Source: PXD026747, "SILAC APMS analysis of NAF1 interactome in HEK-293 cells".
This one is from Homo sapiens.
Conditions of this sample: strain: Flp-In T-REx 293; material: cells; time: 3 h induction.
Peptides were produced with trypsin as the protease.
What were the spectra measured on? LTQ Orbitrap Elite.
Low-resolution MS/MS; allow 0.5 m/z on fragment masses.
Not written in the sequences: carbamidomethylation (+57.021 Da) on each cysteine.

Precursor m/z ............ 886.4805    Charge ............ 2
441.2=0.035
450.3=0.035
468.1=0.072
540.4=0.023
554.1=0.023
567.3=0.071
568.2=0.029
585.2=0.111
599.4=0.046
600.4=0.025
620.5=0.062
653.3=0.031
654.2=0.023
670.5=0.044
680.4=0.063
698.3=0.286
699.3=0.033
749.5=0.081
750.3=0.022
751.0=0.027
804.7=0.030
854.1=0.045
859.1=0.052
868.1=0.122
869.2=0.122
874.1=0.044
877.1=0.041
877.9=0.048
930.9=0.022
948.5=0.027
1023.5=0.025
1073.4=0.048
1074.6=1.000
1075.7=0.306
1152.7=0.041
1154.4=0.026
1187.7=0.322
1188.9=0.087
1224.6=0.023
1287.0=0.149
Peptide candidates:
1. EGEAVVLPEVEPGLTAR[Label:13C(6)] (confidence 90%)
Intensity explained: 73% | Backbone bonds with an ion: 5 of 16 | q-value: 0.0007 | Protein match: Syndecan-1 (SDC1, P18827) | Location: 101-117 | Species: Homo sapiens | Order not fixed by the main ion series: E1-V5, P8-V10, P12-R17
Annotated peaks: 567.3 [b6-H2O]; 568.2 [b6-H2O 13C]; 585.2 [b6]; 620.5 [y6]; 670.5 [a7]; 680.4 [b7-H2O]; 698.3 [b7]; 699.3 [b7 13C]; 749.5 [y7]; 1023.5 [b10]; 1074.6 [y10]; 1075.7 [y10 13C]; 1152.7 [b11]; 1187.7 [y11]; 1188.9 [y11 13C]; 1287.0 [y12]